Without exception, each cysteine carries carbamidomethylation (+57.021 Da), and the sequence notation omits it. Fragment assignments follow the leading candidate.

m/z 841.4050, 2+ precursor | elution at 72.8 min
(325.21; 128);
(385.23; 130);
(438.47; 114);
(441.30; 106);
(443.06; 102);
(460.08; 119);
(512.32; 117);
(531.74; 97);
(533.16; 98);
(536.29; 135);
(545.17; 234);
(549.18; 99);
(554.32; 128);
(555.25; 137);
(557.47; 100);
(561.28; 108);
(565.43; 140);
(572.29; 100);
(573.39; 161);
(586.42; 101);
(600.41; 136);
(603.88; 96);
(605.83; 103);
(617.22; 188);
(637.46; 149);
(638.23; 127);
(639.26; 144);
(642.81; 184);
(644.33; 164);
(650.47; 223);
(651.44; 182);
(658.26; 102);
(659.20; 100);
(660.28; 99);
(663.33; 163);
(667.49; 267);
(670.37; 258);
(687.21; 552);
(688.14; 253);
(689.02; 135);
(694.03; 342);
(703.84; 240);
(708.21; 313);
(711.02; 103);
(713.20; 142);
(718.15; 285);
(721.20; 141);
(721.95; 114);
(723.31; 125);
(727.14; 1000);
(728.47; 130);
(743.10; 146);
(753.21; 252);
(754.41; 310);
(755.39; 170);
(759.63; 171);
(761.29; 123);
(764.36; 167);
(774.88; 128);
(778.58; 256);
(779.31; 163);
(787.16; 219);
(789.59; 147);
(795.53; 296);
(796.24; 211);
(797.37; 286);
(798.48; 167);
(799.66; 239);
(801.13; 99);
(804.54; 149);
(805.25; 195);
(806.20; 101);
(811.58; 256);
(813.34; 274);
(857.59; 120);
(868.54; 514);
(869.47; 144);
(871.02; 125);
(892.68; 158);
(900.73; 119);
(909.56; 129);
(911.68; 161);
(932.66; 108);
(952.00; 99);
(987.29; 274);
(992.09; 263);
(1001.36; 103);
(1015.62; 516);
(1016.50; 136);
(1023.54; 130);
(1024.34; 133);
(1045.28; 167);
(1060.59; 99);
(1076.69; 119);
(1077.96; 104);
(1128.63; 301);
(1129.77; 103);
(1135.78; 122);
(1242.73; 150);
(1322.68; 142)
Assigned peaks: 441.30 -> b4, 536.29 -> b5-H2O, 554.32 -> b5, 565.43 -> y5, 650.47 -> b6-NH3, 667.49 -> b6, 727.14 -> y13++, 868.54 -> y8, 869.47 -> y8 isotope, 1015.62 -> y9, 1016.50 -> y9 isotope, 1060.59 -> b9, 1128.63 -> y10, 1129.77 -> y10 isotope
Sequences that fit:
1. DNPNLLFDMGGFSVR (99%)
PTMs: none | Intensity explained: 21% | Protein: U5 snRNA-associated splicing factor (TCDM_00096, V5C2R5) | Organism: Trypanosoma cruzi | Measured neutral mass: 1680.795 Da | Residues whose order the peaks leave open: D1-N2, P3-N4, D8-M9, G11-R15

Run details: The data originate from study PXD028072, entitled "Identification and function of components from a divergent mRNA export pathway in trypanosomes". The sample is from Trypanosoma cruzi Dm28c. Conditions of this sample: strain: Dm28c; treatment: pull-down bait TceIF4AIII. Proteolysis: trypsin. Measurements were performed with LTQ Orbitrap XL ETD as the instrument. Fragment tolerance: 0.5 m/z.